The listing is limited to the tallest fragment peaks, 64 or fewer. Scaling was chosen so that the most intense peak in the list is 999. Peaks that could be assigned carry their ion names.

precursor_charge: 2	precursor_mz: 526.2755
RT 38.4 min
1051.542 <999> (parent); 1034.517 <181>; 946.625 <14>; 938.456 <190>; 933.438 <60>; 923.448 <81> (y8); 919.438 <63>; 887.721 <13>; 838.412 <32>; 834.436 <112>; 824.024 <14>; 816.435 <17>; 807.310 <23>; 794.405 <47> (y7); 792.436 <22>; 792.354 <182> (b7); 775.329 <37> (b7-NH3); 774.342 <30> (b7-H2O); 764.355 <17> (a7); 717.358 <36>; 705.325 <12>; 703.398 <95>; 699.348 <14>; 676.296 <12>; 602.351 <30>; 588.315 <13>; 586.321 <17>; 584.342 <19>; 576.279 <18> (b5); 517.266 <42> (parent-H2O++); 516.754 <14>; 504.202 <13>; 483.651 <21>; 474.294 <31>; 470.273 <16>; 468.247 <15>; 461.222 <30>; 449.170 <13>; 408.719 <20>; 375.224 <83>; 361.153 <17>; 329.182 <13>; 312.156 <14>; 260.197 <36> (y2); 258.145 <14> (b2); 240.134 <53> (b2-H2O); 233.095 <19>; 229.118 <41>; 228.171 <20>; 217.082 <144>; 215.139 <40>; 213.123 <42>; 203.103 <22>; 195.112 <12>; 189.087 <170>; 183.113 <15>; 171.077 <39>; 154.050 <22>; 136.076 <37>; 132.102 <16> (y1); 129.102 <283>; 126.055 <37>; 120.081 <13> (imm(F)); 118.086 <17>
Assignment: KENGFSEKI [90%]
Calculated mass: 1050.5346 Da
Share of listed intensity explained: 41%
Backbone bonds with an ion: 5 of 8
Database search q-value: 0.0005
Measured neutral mass: 1050.536 Da
Order not shown by the fragments: N3-F5, S6-E7
Probable co-eluting peptide: SEMTQVKEV, charge 2, m/z 525.76; its peaks: y1 118.09, b2 217.08, y3 375.22, b4 449.17, y4 474.29, y5 602.35, b6 676.30, y6 703.40, y7 834.44, b8 933.44

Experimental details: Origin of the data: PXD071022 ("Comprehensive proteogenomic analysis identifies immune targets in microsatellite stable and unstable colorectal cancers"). The origin of the sample is Homo sapiens. The sample: material: primary tumor tissue (large intestine); clinical group: mucinous adenocarcinoma; extract: HLA class I peptides (W6/32 immunoprecipitation). No protease digestion was performed before the peptides were measured. Instrument used: Orbitrap Ascend.